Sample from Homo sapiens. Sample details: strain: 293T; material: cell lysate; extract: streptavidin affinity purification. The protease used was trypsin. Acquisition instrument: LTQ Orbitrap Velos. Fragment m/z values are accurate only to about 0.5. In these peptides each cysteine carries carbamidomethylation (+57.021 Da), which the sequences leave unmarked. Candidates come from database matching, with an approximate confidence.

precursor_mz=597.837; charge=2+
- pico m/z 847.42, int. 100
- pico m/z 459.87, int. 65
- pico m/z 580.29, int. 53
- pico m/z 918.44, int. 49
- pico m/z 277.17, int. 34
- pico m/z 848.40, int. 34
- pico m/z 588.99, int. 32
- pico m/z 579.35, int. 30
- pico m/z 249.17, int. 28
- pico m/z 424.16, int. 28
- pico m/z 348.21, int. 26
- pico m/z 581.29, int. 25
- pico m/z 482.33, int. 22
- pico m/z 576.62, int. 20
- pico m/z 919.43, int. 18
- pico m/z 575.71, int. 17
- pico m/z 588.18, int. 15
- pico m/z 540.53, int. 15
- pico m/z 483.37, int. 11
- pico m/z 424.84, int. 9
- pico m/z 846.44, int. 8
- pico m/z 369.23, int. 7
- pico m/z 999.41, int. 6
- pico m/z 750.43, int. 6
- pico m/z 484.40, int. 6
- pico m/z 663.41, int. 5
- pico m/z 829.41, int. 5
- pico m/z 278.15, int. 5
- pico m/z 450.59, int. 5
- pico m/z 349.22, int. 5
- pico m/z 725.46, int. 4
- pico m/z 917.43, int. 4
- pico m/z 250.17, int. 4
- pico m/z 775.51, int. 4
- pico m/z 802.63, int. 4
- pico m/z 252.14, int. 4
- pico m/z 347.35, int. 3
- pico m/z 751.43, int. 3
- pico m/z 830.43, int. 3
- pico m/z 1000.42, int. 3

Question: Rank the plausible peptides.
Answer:
1. YLAPSGPSGTLK[Label:2H(4)] (99%)

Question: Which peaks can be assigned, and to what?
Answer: 249.17 is a(2); 277.17 is b(2); 347.35 is y(3)-H2O; 348.21 is b(3); 424.16 is y(9)++; 459.87 is y(10)++; 588.99 is parent-H2O++; 663.41 is y(7); 750.43 is y(8); 751.43 is y(8) M+1; 829.41 is y(9)-H2O; 847.42 is y(9); 848.40 is y(9) M+1; 918.44 is y(10); 919.43 is y(10) M+1

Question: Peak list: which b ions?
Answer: b2 and b3.

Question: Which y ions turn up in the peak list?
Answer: y7, y8, y9 and y10.

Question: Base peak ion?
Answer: The peak at m/z 847.42 comes from y(9), that is, the last 9 residues (PSGPSGTLK), charge 1+.

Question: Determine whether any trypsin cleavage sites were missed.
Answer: Count: 0.